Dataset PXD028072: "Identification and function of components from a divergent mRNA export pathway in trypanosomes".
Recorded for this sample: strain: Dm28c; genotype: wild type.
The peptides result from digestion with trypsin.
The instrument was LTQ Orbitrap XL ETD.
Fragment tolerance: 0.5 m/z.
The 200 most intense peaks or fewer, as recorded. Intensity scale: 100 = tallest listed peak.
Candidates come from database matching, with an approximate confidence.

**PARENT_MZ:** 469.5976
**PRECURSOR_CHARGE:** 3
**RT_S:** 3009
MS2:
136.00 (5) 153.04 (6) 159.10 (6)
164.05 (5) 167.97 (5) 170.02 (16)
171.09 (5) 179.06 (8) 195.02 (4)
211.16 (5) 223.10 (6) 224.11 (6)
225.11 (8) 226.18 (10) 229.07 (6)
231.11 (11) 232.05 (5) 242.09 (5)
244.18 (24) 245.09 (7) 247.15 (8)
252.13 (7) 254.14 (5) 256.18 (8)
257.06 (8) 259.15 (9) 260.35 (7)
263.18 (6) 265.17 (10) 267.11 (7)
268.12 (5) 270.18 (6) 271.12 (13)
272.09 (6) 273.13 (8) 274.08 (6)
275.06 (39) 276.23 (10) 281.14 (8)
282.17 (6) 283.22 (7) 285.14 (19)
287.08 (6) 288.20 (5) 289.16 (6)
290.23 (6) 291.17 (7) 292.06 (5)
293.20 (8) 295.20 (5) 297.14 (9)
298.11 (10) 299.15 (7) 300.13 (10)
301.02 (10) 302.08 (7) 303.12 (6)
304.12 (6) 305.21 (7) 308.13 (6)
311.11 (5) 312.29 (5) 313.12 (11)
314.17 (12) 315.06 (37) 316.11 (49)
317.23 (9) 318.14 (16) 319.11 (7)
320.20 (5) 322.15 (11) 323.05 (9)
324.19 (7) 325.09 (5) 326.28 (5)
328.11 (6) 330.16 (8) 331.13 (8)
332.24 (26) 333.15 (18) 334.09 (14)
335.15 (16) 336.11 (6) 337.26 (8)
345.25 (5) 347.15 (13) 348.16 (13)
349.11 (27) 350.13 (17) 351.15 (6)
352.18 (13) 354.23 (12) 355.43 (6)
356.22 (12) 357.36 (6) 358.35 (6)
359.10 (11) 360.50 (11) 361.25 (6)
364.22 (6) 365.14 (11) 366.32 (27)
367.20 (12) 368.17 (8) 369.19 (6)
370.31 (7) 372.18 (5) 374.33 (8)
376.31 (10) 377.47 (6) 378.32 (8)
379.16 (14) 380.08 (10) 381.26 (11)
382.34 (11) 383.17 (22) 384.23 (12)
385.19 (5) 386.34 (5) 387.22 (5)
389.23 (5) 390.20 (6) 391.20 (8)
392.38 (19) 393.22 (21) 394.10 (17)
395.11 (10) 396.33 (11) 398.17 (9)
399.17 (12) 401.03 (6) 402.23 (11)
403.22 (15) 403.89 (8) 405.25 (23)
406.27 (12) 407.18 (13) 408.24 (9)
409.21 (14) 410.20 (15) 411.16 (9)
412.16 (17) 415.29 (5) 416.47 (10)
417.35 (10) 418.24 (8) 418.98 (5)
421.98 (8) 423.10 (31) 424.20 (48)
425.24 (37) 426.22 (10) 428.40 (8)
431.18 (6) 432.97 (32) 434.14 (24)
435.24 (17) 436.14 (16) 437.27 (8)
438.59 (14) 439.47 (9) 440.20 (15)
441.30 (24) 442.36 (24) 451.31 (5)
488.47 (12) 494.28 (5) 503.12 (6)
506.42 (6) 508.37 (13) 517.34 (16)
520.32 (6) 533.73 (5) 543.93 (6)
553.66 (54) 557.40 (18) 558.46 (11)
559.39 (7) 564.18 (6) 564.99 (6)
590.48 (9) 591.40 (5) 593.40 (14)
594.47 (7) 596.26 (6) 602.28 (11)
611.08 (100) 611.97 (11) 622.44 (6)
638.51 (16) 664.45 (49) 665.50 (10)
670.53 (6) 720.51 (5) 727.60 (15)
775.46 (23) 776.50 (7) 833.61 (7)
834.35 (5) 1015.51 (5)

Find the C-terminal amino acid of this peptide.
K, lysine.

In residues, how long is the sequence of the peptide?
It contains 12 residues.

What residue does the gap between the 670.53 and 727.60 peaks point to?
Difference 57.07, in line with glycine (G) (residue mass 57.02).

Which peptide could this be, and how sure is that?
WDIQHGIVTIPK - very likely, 90%

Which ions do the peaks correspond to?
y2+ 244.18, b3+ 415.29, y8++ 432.97, y10++ 553.66, y5+ 557.40, y11++ 611.08, y6+ 670.53, y7+ 727.60

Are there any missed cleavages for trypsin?
The peptide contains none.

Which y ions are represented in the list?
y2, y5, y6, y7, y8, y10 and y11.

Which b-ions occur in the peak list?
b3.

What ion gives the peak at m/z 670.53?
m/z 670.53 is assigned as y6+, that is, the last 6 residues (IVTIPK), charge 1+.